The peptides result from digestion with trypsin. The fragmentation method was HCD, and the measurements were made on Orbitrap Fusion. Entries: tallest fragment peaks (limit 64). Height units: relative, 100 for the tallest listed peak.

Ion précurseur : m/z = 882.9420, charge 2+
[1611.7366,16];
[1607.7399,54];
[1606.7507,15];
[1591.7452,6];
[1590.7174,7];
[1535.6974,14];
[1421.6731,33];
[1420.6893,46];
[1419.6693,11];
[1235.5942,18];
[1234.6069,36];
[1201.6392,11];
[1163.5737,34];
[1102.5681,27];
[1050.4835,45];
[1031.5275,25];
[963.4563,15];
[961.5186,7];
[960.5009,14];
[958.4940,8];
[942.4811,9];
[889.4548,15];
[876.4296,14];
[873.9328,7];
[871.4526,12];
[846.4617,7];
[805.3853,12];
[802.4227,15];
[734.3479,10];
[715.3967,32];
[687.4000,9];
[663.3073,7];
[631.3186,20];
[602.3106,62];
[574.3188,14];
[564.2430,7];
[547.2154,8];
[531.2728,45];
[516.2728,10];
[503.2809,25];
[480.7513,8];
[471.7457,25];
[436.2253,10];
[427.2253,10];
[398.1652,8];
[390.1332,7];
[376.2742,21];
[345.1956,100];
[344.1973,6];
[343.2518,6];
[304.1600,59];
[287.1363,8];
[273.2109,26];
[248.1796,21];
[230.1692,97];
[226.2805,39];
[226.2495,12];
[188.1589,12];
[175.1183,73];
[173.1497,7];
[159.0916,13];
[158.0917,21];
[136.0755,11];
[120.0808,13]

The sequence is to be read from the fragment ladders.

The precursor is at m/z 882.9420, its charge is 2+, and its neutral mass is 1763.869 Da.

y series, reading in from the C-terminus, initial value water plus a proton (19.018):
y1 175.1183: +156.1005 = R
y2 304.1600: +129.0417 = E
y4 564.2430: +260.0830 = a gap (could be E + M, in either order)
y5 663.3073: +99.0643 = V
y6 734.3479: +71.0406 = A
y7 805.3853: +71.0374 = A
y8 876.4296: +71.0443 = A
y9 963.4563: +87.0267 = S
y10 1050.4835: +87.0272 = S
y11 1163.5737: +113.0902 = L/I
y12 1234.6069: +71.0332 = A
y13 1420.6893: +186.0824 = W
Last y ion to whole peptide (MH+): 344.19 = D with the terminal +229.16

b series from the N-terminal end, starting value H+ (1.007):
b1 345.1956: +344.1883 = D with the terminal +229.16
b2 531.2728: +186.0772 = W
b3 602.3106: +71.0378 = A
b4 715.3967: +113.0861 = L/I
b5 802.4227: +87.0260 = S
b6 889.4548: +87.0321 = S
b7 960.5009: +71.0461 = A
b8 1031.5275: +71.0266 = A
b9 1102.5681: +71.0406 = A
b10 1201.6392: +99.0711 = V

These singly charged ions give only part of the sequence: (tmt)-DWALSSAAAV<gap 260.0830>ER. I and L are not distinguished.

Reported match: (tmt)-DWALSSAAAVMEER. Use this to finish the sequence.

- ME: calculated 260.083, observed 260.0830
Calculated mass 1763.872 Da; observed 1763.869 Da.

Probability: 0.99
Annotated peaks: 175.1183 y1; 304.1600 y2; 564.2430 y4; 663.3073 y5; 734.3479 y6; 805.3853 y7; 876.4296 y8; 963.4563 y9; 1050.4835 y10; 1163.5737 y11; 1234.6069 y12; 1420.6893 y13; 345.1956 b1; 531.2728 b2; 602.3106 b3; 715.3967 b4; 802.4227 b5; 889.4548 b6; 960.5009 b7; 1031.5275 b8; 1102.5681 b9; 1201.6392 b10; 158.0917 y1-NH3; 287.1363 y2-NH3; 547.2154 y4-NH3; 871.4526 b6-H2O; 942.4811 b7-H2O; 503.2809 a2; 574.3188 a3; 687.4000 a4; 873.9328 precursor-H2O++; 390.1332 internal-MEE; 159.0916 imm W; 230.1692 whole tag